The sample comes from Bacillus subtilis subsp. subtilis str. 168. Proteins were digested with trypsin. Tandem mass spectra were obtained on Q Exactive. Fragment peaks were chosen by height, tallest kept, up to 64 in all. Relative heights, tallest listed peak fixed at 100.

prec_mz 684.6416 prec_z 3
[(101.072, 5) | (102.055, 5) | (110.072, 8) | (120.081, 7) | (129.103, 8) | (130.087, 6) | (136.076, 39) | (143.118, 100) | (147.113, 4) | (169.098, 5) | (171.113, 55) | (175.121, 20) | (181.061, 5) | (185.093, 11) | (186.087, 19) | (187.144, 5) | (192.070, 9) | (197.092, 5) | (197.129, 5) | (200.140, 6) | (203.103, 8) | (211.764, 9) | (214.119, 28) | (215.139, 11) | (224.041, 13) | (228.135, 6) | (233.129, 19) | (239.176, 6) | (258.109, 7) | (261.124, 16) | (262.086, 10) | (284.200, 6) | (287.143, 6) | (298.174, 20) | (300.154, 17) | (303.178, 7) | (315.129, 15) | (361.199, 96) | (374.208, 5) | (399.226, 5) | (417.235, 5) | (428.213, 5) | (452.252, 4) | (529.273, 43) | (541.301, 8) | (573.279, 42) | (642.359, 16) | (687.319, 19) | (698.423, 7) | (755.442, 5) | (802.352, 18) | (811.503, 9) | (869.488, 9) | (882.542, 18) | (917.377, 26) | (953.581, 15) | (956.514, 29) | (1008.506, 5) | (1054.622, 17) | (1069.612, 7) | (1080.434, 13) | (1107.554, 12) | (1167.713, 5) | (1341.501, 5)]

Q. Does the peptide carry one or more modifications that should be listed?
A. Yes, modified as follows: oxidation on M9.

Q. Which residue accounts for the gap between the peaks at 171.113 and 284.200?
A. Observed 113.087, residue mass 113.084, matched to leucine or isoleucine (L/I).

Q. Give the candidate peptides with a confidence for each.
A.
* GIIGQEINM(+15.99)YDDNPDWR (firm)

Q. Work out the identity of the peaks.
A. 101.072 immonium Q, 102.055 immonium E, 136.076 immonium Y, 143.118 a2, 171.113 b2, 175.121 y1, 186.087 internal GQ, 200.140 internal IN-CO, 228.135 internal IN, 258.109 internal QE, 262.086 internal NM(+15.99), 284.200 b3, 287.143 y4^2+, 315.129 internal GQE, 361.199 y2, 428.213 internal IGQE, 452.252 b5-NH3, 573.279 y4, 687.319 y5, 802.352 y6, 917.377 y7, 1080.434 y8, 1341.501 y10

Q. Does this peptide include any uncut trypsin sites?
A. There are none.